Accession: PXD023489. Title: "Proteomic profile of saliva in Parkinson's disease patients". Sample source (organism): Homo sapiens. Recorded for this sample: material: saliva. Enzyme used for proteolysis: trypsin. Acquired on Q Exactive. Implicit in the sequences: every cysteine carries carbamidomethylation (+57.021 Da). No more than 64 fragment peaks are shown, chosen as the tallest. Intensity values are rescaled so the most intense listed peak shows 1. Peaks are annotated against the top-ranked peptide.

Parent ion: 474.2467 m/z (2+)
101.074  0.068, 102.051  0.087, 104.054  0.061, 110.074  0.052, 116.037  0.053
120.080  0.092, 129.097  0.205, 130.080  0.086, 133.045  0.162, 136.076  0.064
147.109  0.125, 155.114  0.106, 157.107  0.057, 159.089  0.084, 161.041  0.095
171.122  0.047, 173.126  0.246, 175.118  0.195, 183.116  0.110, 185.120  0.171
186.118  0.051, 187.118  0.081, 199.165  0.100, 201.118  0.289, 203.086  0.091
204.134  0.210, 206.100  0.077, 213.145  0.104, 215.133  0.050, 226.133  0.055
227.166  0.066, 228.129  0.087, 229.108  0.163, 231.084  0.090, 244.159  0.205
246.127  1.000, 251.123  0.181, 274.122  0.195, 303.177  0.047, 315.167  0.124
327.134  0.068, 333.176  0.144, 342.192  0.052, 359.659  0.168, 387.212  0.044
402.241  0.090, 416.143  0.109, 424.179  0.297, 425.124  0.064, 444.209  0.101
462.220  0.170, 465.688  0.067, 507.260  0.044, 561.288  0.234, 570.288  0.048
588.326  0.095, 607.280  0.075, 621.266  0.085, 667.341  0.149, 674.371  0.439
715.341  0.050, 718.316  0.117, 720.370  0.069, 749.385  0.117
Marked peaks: {"a2": 246.127, "y6": 674.371, "y5": 561.288, "y2": 204.134, "b2": 274.122, "y4": 462.220, "a1": 133.045, "y3": 333.176, "y3-H2O": 315.167, "y4-H2O": 444.209}
Ranked matches:
1. CIIVEEGK [secure, 99%]
Mods: only the fixed ones | Elemental formula: C40H70N10O14S | Theoretical neutral mass: 946.4794 Da | Precursor mass error: -0.5 ppm | Explained intensity: 33% | Bond coverage: 5 of 7 | Source protein: Destrin (DSTN, P60981) | Taxon: Homo sapiens | Residues whose order the peaks leave open: C1-I2, G7-K8